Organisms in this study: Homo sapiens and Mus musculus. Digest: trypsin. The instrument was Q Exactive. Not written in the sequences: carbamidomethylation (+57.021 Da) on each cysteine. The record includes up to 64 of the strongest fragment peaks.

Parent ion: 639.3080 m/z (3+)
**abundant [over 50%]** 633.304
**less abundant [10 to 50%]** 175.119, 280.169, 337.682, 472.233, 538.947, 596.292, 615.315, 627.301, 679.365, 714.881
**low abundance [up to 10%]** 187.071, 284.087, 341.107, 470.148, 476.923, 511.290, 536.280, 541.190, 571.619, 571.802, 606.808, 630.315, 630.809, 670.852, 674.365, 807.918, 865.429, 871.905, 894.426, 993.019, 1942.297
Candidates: {"EGDGEAKSAKPGDDVRER": 0.99}
Mods: none
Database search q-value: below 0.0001
Protein: Succinyl-CoA:3-ketoacid coenzyme A transferase 1, mitochondrial (OXCT1, P55809)
Position in protein: 287-304
Residues whose order the peaks leave open: G4-E5, P11-D13, V15-E17
Annotated peaks:
- y(1), 175.119
- b(2), 187.071
- y(4)²⁺, 280.169
- b(3)-H2O, 284.087
- y(5)²⁺, 337.682
- b(4)-H2O, 341.107
- b(5)-H2O, 470.148
- y(8)²⁺, 472.233
- y(9)²⁺, 536.280
- y(15)³⁺, 538.947
- b(6)-H2O, 541.190
- y(10)²⁺, 571.802
- y(17)³⁺, 596.292
- y(11)-NH3²⁺, 606.808
- y(11)²⁺, 615.315
- precursor-H2O³⁺, 633.304
- y(12)-NH3²⁺, 670.852
- y(12)²⁺, 679.365
- y(13)²⁺, 714.881
- y(15)²⁺, 807.918
- y(16)²⁺, 865.429